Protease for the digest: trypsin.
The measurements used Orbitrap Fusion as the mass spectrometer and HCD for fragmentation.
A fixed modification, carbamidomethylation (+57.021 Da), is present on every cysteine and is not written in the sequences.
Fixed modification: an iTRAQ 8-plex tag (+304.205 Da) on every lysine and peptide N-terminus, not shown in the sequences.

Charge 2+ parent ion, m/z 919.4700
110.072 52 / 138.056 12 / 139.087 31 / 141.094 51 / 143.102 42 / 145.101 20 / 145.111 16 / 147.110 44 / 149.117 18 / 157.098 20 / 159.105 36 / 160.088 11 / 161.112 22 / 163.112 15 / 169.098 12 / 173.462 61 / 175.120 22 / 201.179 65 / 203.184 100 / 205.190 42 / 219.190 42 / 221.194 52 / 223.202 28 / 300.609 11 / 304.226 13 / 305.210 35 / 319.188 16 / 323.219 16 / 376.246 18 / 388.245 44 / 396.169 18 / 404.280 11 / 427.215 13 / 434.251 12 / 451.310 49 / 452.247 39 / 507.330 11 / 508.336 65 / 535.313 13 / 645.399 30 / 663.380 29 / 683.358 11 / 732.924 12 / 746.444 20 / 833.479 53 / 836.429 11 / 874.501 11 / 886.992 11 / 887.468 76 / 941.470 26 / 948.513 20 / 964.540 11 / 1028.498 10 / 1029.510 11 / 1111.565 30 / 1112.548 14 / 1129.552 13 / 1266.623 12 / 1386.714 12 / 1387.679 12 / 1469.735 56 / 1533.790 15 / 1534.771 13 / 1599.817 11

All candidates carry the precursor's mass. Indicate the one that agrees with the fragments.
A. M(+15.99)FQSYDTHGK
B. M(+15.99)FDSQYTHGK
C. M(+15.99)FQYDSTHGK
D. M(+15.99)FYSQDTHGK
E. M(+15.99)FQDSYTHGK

C
The b and y ions that match come to 7 for A, 6 for B, 9 for C, 6 for D and 7 for E.

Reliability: 0.99
Fragment matches:
887.468	p-CH4SO(2+)
508.336	y2
833.479	y5
110.072	imm(H)
451.310	y1
452.247	b1
305.210	intact tag
645.399	y3
1111.565	y7
663.380	b3-CH4SO
941.470	b5-CH4SO
746.444	y4
948.513	y6
1129.552	b7-CH4SO
1386.714	y9
1028.498	b6-CH4SO